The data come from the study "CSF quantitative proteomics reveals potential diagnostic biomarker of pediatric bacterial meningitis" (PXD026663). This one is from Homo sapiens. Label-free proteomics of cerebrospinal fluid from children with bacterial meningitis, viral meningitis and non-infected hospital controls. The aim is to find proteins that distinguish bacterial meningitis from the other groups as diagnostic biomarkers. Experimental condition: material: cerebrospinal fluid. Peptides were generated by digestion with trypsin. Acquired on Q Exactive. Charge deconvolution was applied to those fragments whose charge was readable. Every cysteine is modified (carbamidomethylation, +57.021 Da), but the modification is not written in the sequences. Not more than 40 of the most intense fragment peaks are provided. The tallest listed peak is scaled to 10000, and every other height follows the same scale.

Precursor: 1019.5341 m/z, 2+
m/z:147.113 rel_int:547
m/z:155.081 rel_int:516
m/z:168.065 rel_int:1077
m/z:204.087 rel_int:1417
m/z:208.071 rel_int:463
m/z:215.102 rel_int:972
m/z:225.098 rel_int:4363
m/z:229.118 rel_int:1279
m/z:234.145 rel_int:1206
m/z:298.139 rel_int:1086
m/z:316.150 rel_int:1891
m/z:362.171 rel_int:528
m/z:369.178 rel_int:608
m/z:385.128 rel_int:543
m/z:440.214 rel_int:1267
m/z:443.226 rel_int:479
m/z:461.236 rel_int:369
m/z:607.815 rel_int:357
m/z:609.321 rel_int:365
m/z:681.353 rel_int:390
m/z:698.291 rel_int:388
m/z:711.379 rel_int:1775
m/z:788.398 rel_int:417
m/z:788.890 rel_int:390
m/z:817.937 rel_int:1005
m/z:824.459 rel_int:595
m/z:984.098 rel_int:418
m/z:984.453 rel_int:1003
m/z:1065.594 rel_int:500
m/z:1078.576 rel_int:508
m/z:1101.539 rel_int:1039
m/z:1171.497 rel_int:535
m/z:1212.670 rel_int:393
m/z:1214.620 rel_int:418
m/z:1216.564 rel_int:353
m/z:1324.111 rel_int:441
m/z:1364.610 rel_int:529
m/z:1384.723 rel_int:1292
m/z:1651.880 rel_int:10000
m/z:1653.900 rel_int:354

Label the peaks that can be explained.
147.11	y1+
461.24	y4+
824.46	y7+
1065.59	y9+
1212.67	y10+
1384.72	y12+
1651.88	y15+
229.12	b2+
316.15	b3+
1214.62	b12+
443.23	y4-H2O+
817.94	y15-NH3++
298.14	b3-H2O+
369.18	b4-H2O+
155.08	int(PG)
440.21	int(PGLGD)

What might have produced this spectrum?
IDSAPGLGDFLQLHIEQGK 0.99

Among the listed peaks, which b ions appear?
b2, b3 and b12.

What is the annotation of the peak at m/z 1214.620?
The peak at m/z 1214.620 comes from b12+, that is, the first 12 residues (IDSAPGLGDFLQ), charge 1+.

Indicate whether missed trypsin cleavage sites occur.
There are none.